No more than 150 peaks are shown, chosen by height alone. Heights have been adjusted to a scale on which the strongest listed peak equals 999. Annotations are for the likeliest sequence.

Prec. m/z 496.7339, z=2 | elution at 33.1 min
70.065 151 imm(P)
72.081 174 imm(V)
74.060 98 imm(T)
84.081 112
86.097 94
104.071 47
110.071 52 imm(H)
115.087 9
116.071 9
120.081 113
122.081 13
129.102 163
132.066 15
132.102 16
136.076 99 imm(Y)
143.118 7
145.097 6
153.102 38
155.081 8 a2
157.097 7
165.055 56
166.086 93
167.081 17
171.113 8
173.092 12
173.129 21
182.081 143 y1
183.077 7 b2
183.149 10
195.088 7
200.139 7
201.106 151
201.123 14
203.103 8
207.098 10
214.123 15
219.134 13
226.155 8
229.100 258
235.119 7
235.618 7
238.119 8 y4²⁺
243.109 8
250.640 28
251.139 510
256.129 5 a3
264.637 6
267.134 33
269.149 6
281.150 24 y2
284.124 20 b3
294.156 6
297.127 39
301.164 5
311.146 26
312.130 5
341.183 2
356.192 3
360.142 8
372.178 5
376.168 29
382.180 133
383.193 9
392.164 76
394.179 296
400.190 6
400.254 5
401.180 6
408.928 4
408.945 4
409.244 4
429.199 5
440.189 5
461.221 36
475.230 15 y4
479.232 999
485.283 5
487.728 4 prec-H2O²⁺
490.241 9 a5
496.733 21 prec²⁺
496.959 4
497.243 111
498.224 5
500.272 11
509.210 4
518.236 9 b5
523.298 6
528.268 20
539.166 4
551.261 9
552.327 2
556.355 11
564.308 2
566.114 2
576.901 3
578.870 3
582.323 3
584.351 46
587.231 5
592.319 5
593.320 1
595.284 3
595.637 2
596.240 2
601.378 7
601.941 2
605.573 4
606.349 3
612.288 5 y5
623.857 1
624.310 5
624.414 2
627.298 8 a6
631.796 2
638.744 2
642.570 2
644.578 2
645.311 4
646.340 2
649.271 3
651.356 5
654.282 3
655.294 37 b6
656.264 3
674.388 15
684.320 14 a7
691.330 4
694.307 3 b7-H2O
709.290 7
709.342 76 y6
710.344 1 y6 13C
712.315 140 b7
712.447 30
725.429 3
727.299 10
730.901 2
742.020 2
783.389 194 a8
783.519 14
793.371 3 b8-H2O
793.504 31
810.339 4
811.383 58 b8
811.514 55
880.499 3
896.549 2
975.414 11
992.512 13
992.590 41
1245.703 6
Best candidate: (pyro)-QATPHHGVY [firm]
Molecular formula: C45H61N13O13 | Monoisotopic mass: 991.4512 Da | Intensity explained: 25% | Bond coverage: 7 of 8 | Organism: Homo sapiens | Measured neutral mass: 991.453 Da | Order not shown by the fragments: Q1-A2

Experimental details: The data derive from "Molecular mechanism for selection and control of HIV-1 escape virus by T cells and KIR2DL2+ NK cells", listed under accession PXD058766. The study covers Homo sapiens and Human immunodeficiency virus 1. The sample: strain: CD4.221-C*12:02; material: B lymphoblastoid cells; treatment: HIV-1 NL4-3 PolV472A infection; genotype: virus Pol V472A mutant; time: 3 days post infection; extract: HLA class I peptides (W6/32 immunoprecipitation); fraction: odd fraction pool. Take into account that no protease digestion was applied to these peptides. Instrument = Q Exactive HF.